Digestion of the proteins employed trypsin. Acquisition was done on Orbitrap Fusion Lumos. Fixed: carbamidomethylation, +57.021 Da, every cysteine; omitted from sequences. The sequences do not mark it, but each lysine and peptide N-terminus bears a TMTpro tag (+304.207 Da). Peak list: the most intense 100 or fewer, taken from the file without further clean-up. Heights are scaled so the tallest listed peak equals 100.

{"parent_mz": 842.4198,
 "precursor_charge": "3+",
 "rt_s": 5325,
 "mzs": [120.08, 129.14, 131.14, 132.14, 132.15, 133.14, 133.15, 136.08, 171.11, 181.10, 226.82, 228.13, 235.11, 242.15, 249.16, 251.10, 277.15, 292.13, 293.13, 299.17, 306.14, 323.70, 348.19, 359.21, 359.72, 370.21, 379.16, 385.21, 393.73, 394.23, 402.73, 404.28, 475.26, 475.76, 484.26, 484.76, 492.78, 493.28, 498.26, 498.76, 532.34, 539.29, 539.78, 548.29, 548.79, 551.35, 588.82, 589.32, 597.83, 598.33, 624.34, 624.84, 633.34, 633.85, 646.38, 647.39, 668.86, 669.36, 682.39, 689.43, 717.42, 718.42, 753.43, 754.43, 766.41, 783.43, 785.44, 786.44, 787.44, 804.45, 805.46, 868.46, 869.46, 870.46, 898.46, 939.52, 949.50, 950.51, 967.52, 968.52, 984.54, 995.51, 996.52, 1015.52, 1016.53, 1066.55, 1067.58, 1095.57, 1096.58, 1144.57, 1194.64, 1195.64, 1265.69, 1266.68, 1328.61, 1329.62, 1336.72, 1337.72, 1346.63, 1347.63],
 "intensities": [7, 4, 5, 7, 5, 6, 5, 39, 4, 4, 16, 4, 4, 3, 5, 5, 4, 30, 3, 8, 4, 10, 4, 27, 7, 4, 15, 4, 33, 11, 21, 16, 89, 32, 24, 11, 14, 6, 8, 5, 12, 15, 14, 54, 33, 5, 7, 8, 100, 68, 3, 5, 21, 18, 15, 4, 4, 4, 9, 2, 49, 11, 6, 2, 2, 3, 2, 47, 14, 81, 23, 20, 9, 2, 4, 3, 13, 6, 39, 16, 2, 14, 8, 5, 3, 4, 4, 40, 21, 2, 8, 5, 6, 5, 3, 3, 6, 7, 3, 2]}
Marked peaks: [(120.08, "immonium F"), (129.14, "tag reporter"), (131.14, "tag reporter"), (132.14, "tag reporter"), (132.15, "tag reporter"), (133.14, "tag reporter"), (133.15, "tag reporter"), (404.28, "b1"), (498.26, "y5^2+"), (498.76, "y5^2+ iso1"), (551.35, "b2"), (624.84, "y8-H2O^2+"), (682.39, "b3"), (753.43, "b4"), (754.43, "b4 iso1"), (766.41, "y3-NH3"), (783.43, "y3"), (868.46, "b5"), (869.46, "b5 iso1"), (870.46, "b5 iso2"), (898.46, "y4"), (995.51, "y5"), (996.52, "y5 iso1"), (1015.52, "b6"), (1016.53, "b6 iso1"), (1066.55, "y6"), (1144.57, "b7"), (1328.61, "b9-H2O"), (1329.62, "b9-H2O iso1"), (1346.63, "b9"), (1347.63, "b9 iso1")]
Potential peptides:
1. VFMADFEDSLAPDW(diox)NK (weak)
Precursor neutral mass: 2524.238 Da